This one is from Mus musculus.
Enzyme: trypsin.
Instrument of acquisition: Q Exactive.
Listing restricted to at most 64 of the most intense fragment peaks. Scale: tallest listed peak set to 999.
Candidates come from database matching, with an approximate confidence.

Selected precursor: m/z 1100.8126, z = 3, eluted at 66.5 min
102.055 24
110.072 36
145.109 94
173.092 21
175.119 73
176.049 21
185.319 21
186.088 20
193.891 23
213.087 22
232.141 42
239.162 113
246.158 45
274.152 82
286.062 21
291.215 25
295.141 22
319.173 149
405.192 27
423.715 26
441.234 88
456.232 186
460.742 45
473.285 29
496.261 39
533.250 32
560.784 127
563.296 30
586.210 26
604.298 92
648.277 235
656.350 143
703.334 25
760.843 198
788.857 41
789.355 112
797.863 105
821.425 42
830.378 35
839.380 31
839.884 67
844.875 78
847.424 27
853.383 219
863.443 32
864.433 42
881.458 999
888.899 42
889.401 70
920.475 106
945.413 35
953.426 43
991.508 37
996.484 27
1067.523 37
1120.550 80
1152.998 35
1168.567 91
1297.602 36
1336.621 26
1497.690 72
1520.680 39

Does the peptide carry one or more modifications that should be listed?
Yes, record an iTRAQ 4-plex tag on the N-terminus, an iTRAQ 4-plex tag on K5 and phosphorylation on S10.

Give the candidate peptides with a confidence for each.
  (itraq4)-EMQDK(itraq4)AESES(ph)DGQAEETADPQSLHSGR (prob. 0.98)

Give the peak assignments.
102.055: E immonium
110.072: H immonium
145.109: tag ion
173.092: TA internal
175.119: y1
186.088: GQ internal
213.087: DP internal
232.141: y2
246.158: a1
274.152: b1
319.173: y3
405.192: b2
441.234: y8^2+
456.232: y4
460.742: b5^2+
473.285: K(itraq4)AE internal
496.261: b6^2+
533.250: b3
560.784: b7^2+
563.296: PQSLH internal
604.298: b8^2+
648.277: b4
656.350: y6
703.334: b10-H3PO4^2+
760.843: b11-H3PO4^2+
789.355: b12-H3PO4^2+
853.383: b13-H3PO4^2+
863.443: y8-H2O
864.433: y8-NH3
881.458: y8
888.899: b14-H3PO4^2+
889.401: b14-H3PO4^2+ 13C
920.475: b5
953.426: b15-H3PO4^2+
991.508: b6
996.484: y9
1067.523: y10
1120.550: b7
1168.567: y11
1297.602: y12
1336.621: b9
1497.690: y14
1520.680: b11-H3PO4

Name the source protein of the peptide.
Eukaryotic translation initiation factor 4 gamma 3 (Eif4g3, Q80XI3), residues 463 to 489.

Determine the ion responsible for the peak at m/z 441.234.
That's y8^2+ at m/z 441.234, in other words the last 8 residues (PQSLHSGR), charge 2+.